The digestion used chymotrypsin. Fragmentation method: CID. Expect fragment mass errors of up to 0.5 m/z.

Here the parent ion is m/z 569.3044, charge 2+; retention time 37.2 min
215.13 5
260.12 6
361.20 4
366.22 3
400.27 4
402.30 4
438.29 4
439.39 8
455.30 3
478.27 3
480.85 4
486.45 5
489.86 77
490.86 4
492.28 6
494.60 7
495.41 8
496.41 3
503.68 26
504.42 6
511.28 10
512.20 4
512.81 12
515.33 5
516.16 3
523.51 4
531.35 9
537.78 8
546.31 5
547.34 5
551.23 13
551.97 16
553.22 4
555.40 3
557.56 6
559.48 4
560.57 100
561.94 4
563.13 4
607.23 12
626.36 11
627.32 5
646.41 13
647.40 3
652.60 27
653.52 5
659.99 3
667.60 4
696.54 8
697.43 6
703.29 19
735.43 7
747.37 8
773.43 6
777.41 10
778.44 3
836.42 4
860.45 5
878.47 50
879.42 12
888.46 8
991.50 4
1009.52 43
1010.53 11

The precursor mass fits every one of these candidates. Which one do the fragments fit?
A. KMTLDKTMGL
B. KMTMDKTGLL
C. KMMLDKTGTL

Pick B, KMTMDKTGLL.

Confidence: 0.99
Ion assignments:
- y5, 531.35
- y6, 646.41
- y7, 777.41
- y8, 878.47
- y9, 1009.52
- b2, 260.12
- b3, 361.20
- b4, 492.28
- b5, 607.23
- b6, 735.43
- b7, 836.42
- b9++, 503.68
- y8-H2O, 860.45
- y9-H2O, 991.50
- prec-H2O++, 560.57
- y6 isotope, 647.40
- y7 isotope, 778.44
- y8 isotope, 879.42
- y9 isotope, 1010.53